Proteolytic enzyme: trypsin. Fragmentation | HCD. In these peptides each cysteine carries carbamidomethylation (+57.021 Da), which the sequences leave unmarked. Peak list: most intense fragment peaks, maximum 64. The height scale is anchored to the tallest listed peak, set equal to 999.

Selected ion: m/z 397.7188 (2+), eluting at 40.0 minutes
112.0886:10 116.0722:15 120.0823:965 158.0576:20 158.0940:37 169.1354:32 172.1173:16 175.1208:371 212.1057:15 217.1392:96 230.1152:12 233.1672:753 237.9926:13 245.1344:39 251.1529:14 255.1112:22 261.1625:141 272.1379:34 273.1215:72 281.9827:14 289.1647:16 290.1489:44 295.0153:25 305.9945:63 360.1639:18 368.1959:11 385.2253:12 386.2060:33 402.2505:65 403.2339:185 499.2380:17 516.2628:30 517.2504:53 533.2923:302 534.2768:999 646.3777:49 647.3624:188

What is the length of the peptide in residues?
Length: 6 residues.

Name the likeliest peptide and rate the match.
FLMLN(deam)R
Match probability: 99%

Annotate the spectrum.
* 112.09 = imm(R-NH3)
* 120.08 = imm(F)
* 158.09 = y_1-NH3
* 175.12 = y_1
* 217.14 = internal-LM-CO
* 233.17 = a_2
* 245.13 = internal-LM
* 261.16 = b_2
* 272.14 = y_2-H2O
* 273.12 = y_2-NH3
* 290.15 = y_2
* 360.16 = internal-MLN(deam)
* 385.23 = y_3-H2O
* 386.21 = y_3-NH3
* 403.23 = y_3
* 516.26 = y_4-H2O
* 517.25 = y_4-NH3
* 534.28 = y_4
* 647.36 = y_5

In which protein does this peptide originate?
Ubiquitin thioesterase otulin (OTULIN, Q96BN8), residues 234 to 239.